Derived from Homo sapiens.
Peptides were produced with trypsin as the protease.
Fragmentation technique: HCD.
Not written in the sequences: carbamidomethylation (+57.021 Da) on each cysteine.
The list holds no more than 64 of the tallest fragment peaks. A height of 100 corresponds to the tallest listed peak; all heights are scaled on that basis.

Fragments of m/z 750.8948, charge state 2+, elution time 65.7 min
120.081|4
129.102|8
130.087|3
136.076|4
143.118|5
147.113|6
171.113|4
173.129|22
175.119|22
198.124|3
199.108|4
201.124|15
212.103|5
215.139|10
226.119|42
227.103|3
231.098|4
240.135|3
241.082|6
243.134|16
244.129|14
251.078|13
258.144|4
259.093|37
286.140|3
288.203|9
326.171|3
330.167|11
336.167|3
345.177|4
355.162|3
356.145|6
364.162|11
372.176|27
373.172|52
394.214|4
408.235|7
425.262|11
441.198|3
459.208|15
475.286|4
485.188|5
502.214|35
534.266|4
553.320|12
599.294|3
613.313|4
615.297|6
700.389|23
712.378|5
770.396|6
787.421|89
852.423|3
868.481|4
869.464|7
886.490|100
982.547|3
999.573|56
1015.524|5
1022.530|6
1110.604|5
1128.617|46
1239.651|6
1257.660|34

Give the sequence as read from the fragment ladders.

Given a precursor m/z of 750.8948 and a charge of 2+, the neutral mass equals 1499.775 Da.

With water plus a proton (19.018) as the starting point, the y ladder from the C-terminus reads:
y1 175.119: +156.101 = R
y2 288.203: +113.084 = L/I
y3 425.262: +137.059 = H
y4 553.320: +128.058 = Q
y5 700.389: +147.069 = F
y6 787.421: +87.032 = S
y7 886.490: +99.069 = V
y8 999.573: +113.083 = L/I
y9 1128.617: +129.044 = E
y10 1257.660: +129.043 = E
From: last y ion; to: whole peptide (MH+); difference: 243.12 = possibly D + K, or R + S (order not shown)

b series read N-terminus first; origin at a proton (1.007):
b2 244.129: +243.122 = possibly D + K, or R + S (order not shown)
b3 373.172: +129.043 = E
b4 502.214: +129.042 = E
b5 615.297: +113.083 = L/I

From these steps alone: <gap 243.122>EELVSFQHLR. L = Leu or Ile.

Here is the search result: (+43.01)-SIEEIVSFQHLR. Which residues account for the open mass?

(+43.01)-SI weighs 243.122, for the gap of 243.122.
The whole peptide comes to 1499.773 Da, against 1499.775 measured.

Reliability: secure
Identified fragments: y1+ = 175.119; y2+ = 288.203; y3+ = 425.262; y4+ = 553.320; y5+ = 700.389; y6+ = 787.421; y6++ = 394.214; y7+ = 886.490; y8+ = 999.573; y9+ = 1128.617; y10+ = 1257.660; b2+ = 244.129; b3+ = 373.172; b4+ = 502.214; b5+ = 615.297; y3-NH3+ = 408.235; y6-NH3+ = 770.396; y7-H2O+ = 868.481; y7-NH3+ = 869.464; y8-NH3+ = 982.547; y9-H2O+ = 1110.604; y10-H2O+ = 1239.651; b2-H2O+ = 226.119; b3-H2O+ = 355.162; a3+ = 345.177; int. IE-CO = 215.139; int. EE-CO = 231.098; int. EE-H2O = 241.082; int. IE = 243.134; int. EE = 259.093; int. IEE = 372.176; immonium F = 120.081